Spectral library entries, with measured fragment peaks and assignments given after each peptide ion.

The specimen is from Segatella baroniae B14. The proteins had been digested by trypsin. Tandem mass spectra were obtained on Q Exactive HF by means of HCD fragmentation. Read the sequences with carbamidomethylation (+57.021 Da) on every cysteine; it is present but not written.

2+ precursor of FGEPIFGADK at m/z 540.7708
84.045	9	imm. E-H2O
84.081	10	imm. K-NH3
86.097	29	imm. L/I
102.055	23	imm. E
103.054	3	?
120.081	100	imm. F
129.102	11	y1-H2O
130.065	4	?
130.086	9	y1-NH3
132.081	3	?
136.075	6	?
141.102	9	?
147.113	15	y1
159.091	5	?
175.119	6	?
177.102	19	a2
183.113	3	?
183.149	19	internal-PI-CO
187.071	10	internal-GE
200.139	3	?
205.097	55	b2
209.092	3	?
210.025	13	?
211.144	10	internal-PI
231.062	7	?
244.128	2	y2-H2O
246.181	3	?
259.057	6	?
261.157	2	internal-IF
262.138	7	y2
279.062	3	?
284.124	3	internal-GEP
304.078	8	?
306.144	5	a3
329.192	4	?
333.177	4	y3
334.139	10	b3
358.211	4	internal-PIF
374.206	16	y7++
390.197	24	y4
391.159	8	internal-FGAD
407.208	2	?
415.233	3	internal-PIFG
458.279	3	?
486.271	4	internal-PIFGA
487.298	3	?
520.292	5	?
529.260	4	?
537.266	43	y5
545.266	4	?
574.334	4	?
601.296	7	internal-PIFGAD
619.370	4	?
620.366	5	?
631.351	16	?
650.350	10	y6
747.402	56	y7
778.419	8	?
780.428	5	?
858.434	3	y8-H2O
870.440	6	?
876.446	3	y8
913.400	7	?
933.467	12	y9
Match probability: 99%

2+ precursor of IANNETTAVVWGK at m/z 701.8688
129.102	16	y1-H2O
130.086	7	y1-NH3
136.076	9	?
147.113	14	y1
157.133	36	a2
159.092	8	imm. W
183.112	4	?
184.072	6	?
185.128	35	b2
186.087	9	internal-AN
186.123	7	y2-H2O
201.098	5	internal-NN-CO
204.134	58	y2
212.066	9	?
223.107	5	?
229.093	21	internal-NN
244.091	6	internal-NE
256.129	4	?
283.103	4	?
299.171	13	b3
300.127	6	?
324.080	4	?
341.108	8	?
358.135	12	internal-NNE
367.198	5	?
368.192	8	?
373.209	8	internal-TTAV
390.213	100	y3
396.190	7	b4-NH3
412.144	5	?
413.213	6	b4
429.172	9	internal-ANNE
472.277	6	?
480.211	5	?
489.281	64	y4
497.235	7	?
525.234	8	b5-NH3
542.258	9	b5
559.282	6	?
579.204	5	?
583.300	6	?
583.783	4	?
588.351	26	y5
592.788	5	?
596.228	6	?
601.302	7	?
616.292	5	?
659.386	31	y6
713.309	5	?
760.434	45	y7
780.352	6	?
784.347	4	?
812.370	4	?
861.482	76	y8
972.514	6	y9-H2O
990.524	27	y9
1031.400	4	?
1087.540	6	y10-NH3
1104.568	22	y10
1201.585	10	y11-NH3
1218.610	17	y11
1272.622	6	y12-NH3
1289.645	12	y12
1300.619	8	?
Match probability: 99%

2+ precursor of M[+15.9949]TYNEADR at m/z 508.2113
74.061	12	imm. T
84.045	26	imm. E-H2O
85.256	4	?
87.056	3	imm. N
112.076	14	?
112.087	3	imm. R-NH3
129.066	12	?
129.102	3	?
136.076	36	imm. Y
139.087	3	?
146.060	4	?
148.043	4	?
157.097	23	?
166.054	4	?
167.082	3	?
175.119	47	y1
185.093	10	b2-CH4SO
202.086	5	?
203.086	5	?
205.064	4	?
219.113	12	?
221.096	29	a2
231.079	7	b2-H2O
244.093	4	internal-NE
247.108	21	?
249.090	35	b2
273.121	4	y2-NH3
274.120	6	?
275.102	19	?
278.114	3	internal-YN
290.146	15	y2
301.118	4	?
302.114	3	?
303.098	4	?
304.129	3	?
330.145	4	?
344.157	3	y3-NH3
361.185	34	y3
366.149	5	?
368.128	4	?
384.168	5	y6++
394.142	4	b3-H2O
412.152	4	b3
422.664	3	?
425.688	19	y7-H2O++
453.692	3	?
467.209	9	?
472.214	8	y4-H2O
476.212	6	parent-CH4SO++
477.685	4	?
490.226	40	y4
499.207	7	parent-H2O++
569.232	7	?
570.222	4	?
586.259	4	y5-H2O
587.243	24	y5-NH3
597.230	3	?
604.269	96	y5
615.234	7	?
750.306	7	y6-NH3
767.333	100	y6
850.373	4	y7-H2O
868.381	22	y7
878.366	25	?
Match probability: 99%

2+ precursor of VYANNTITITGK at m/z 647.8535
91.055	3	?
104.053	3	?
129.102	11	y1-H2O
130.086	2	y1-NH3
132.077	4	?
136.076	100	imm. Y
147.113	6	y1
166.053	6	?
175.119	4	?
186.088	5	internal-AN
186.124	3	y2-H2O
204.134	13	y2
207.113	10	internal-YA-CO
212.103	3	?
226.081	3	?
229.094	3	internal-NN
235.109	6	internal-YA
235.144	92	a2
243.109	6	?
263.139	42	b2
300.130	2	internal-ANN
305.182	31	y3
312.130	2	internal-NNT-H2O
314.146	3	?
330.142	3	internal-NNT
334.177	6	b3
349.151	3	internal-YAN
383.167	5	?
401.177	4	internal-ANNT
412.219	2	?
418.265	15	y4
472.759	2	y9-NH3++
496.253	4	?
499.763	3	?
508.267	2	?
513.278	3	?
519.314	33	y5
555.220	4	?
579.291	4	?
580.276	3	?
583.356	83	?
597.299	5	?
598.294	3	?
630.321	3	?
632.401	17	y6
639.344	2	parent-NH3++
665.347	3	?
693.354	4	?
697.883	8	?
710.388	3	?
711.376	3	?
733.445	16	y7
812.436	2	?
829.467	3	?
830.466	4	y8-NH3
847.488	17	y8
859.440	2	?
944.508	7	y9-NH3
961.531	25	y9
1014.567	4	y10-H2O
1015.546	10	y10-NH3
1032.568	51	y10
1043.546	2	?
1195.630	7	y11
Match probability: 99%